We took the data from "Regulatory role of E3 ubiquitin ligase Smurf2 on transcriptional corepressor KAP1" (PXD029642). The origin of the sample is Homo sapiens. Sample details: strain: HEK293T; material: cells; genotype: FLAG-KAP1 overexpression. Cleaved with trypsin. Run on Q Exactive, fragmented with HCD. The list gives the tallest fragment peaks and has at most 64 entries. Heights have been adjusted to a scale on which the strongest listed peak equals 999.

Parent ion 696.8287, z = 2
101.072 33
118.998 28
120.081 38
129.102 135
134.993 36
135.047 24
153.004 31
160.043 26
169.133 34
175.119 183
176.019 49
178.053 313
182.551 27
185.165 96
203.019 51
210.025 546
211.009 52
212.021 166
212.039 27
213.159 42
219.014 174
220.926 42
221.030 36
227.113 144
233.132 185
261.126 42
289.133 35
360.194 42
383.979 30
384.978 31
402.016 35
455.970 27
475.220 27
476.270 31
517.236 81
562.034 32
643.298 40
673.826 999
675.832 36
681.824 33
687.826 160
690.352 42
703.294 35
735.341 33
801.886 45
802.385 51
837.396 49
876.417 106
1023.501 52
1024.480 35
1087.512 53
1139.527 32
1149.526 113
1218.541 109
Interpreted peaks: 175.119 is y1 | 476.270 is y4 | 690.352 is y6 | 876.417 is y8 | 1149.526 is y11 | 517.236 is b5 | 703.294 is b7 | 802.385 is b8 | 1087.512 is b11 | 1218.541 is b12 | 289.133 is y2-NH3 | 227.113 is b2-NH3 | 687.826 is prec-H2O++
Leading candidate: SRSGEGEVS[Formyl]GLMR [strong, 85%]
PTMs: formylation on S9
Molecular formula: C54H93N19O22S
Calculated monoisotopic mass: 1391.6463 Da
Error: -2.5 ppm
Bond coverage: 7 of 12
Protein: Transcription intermediary factor 1-beta (TRIM28, Q13263)
Location: 471-483
Taxon: Homo sapiens
Observed mass: 1391.643 Da
Residues whose order the peaks leave open: S1-R2, S3-E5, G6-E7, G10-L11